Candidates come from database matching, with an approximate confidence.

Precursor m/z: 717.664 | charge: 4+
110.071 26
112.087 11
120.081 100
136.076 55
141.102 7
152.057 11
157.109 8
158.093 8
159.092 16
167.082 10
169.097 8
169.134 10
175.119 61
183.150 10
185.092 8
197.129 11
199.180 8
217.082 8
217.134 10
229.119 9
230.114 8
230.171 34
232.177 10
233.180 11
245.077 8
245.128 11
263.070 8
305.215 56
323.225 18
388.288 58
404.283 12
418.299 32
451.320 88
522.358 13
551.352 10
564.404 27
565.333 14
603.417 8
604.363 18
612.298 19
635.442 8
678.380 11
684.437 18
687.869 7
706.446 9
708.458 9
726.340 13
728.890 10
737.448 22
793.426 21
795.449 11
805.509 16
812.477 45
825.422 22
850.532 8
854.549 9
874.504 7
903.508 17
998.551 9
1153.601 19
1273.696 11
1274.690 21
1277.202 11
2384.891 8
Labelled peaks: imm R-NH3 = 112.087; imm F = 120.081; imm Y = 136.076; y1-H2O = 157.109; y1-NH3 = 158.093; imm W = 159.092; y1 = 175.119; tag ion = 305.215; b7++ = 706.446; y11++ = 728.890; b4 = 737.448; y6-NH3 = 795.449; y6 = 812.477; b5 = 850.532; y9 = 1153.601
Leading candidate: [+304.2071]-YGIVLK[+304.2071]EFRPEDQPWLLR (confidence 90%)
Modified residues: a TMTpro tag on the N-terminus and a TMTpro tag on K6
Molecular formula: C123[13C]14H213N29[15N]4O33
Calculated mass: 2866.6355 Da
Intensity explained: 37%
Bonds covered: 6 of 17
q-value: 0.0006
From protein: General transcription factor IIF subunit 1 (GTF2F1, P35269)
Observed mass: 2866.627 Da

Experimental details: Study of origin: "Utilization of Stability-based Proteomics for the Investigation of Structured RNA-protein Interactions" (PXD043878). The sample originates from Homo sapiens. Sample details: strain: LNCaP; material: nuclear lysate. The protease used was trypsin. Which instrument and fragmentation? Orbitrap Exploris 480 and HCD.